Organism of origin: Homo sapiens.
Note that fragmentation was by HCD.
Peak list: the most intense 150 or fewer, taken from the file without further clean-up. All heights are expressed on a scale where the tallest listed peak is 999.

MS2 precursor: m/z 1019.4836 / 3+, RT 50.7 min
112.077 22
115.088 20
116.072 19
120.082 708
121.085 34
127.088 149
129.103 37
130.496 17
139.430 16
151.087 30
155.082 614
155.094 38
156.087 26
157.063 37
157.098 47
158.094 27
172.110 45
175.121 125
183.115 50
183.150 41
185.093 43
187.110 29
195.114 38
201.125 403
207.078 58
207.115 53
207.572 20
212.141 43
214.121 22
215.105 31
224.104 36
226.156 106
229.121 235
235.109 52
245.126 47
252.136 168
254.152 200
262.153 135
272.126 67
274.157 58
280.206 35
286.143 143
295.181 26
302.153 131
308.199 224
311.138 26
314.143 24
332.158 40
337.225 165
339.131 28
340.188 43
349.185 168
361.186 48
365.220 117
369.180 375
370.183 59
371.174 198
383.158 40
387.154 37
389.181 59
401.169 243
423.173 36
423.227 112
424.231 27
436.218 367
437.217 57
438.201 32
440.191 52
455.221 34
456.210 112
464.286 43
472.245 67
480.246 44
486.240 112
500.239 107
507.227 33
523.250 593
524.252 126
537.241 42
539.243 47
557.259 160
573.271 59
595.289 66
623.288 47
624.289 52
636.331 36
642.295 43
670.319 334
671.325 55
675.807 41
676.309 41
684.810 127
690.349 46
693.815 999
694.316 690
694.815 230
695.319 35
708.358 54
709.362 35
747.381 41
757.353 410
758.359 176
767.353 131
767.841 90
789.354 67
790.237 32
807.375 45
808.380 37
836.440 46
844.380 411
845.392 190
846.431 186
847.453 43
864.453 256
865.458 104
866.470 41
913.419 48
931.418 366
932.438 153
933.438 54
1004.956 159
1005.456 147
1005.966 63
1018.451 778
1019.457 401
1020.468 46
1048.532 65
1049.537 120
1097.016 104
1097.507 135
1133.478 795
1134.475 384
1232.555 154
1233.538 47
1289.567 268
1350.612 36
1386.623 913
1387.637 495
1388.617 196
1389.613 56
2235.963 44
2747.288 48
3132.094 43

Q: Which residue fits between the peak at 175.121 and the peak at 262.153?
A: Subtraction gives 87.032, which matches the residue mass of serine (S) (87.032).

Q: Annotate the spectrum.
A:
m/z 175.121: y1 +R
m/z 262.153: y2 +S
m/z 349.185: y3 +S
m/z 436.218: y4 +S
m/z 523.250: y5 +S
m/z 670.319: y6 +F
m/z 757.353: y7 +S
m/z 844.380: y8 +S
m/z 931.418: y9 +S
m/z 1133.478: y11 +DS
m/z 1232.555: y12 +V
m/z 1289.567: y13 +G
m/z 1386.623: y14 +P
m/z 693.815: y14^2
m/z 767.353: y15^2 +F
m/z 1004.956: y20^2
m/z 229.121: b2 +DL
m/z 286.143: b3 +G
m/z 401.169: b4 +D
m/z 500.239: b5 +V
m/z 557.259: b6 +G
m/z 864.453: b9 +PPI
m/z 1048.532: b11 +PS
m/z 158.094: y1-NH3
m/z 245.126: y2-NH3
m/z 332.158: y3-NH3
m/z 684.810: y14-H2O^2
m/z 383.158: b4-H2O
m/z 201.125: a2
m/z 472.245: a5
m/z 127.088: int(GP-CO)
m/z 129.103: int(VG-CO)
m/z 155.082: int(GP)
m/z 157.098: int(VG)
m/z 185.093: int(PS)
m/z 187.110: int(DV-CO)
m/z 195.114: int(PP)
m/z 207.115: int(FS-CO)
m/z 215.105: int(DV)
m/z 235.109: int(FS)
m/z 252.136: int(GPP)
m/z 254.152: int(VGP)
m/z 272.126: int(GDV)
m/z 302.153: int(PGF)
m/z 308.199: int(PPI)
m/z 365.220: int(GPPI)
m/z 369.180: int(DVGP)
m/z 456.210: int(PGVDS)
m/z 486.240: int(PSPGF)
m/z 573.271: int(PSPGFS)
m/z 623.288: int(PGFSSF)
m/z 120.082: imm. F
m/z 121.085: imm. F+i
m/z 156.087: int(GP)+i
m/z 370.183: int(DVGP)+i
m/z 524.252: y5+i
m/z 671.325: y6+i
m/z 694.316: y14^2+i
m/z 694.815: y14^2+2i
m/z 695.319: y14^2+3i
m/z 758.359: y7+i
m/z 865.458: b9+i
m/z 1005.456: y20^2+i
m/z 1005.966: y20^2+2i
m/z 1134.475: y11+i
m/z 1387.637: y14+i

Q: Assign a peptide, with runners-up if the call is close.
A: DLGDVGPPIPSPGFSSFPGVDSSSSFSSSSR [99%]

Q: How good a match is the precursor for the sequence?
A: The deviation from the calculated m/z of 1019.4755 is +7.9 ppm.

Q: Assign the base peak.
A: The signal at m/z 693.815 corresponds to y14^2, namely the last 14 residues (PGVDSSSSFSSSSR), charge 2+.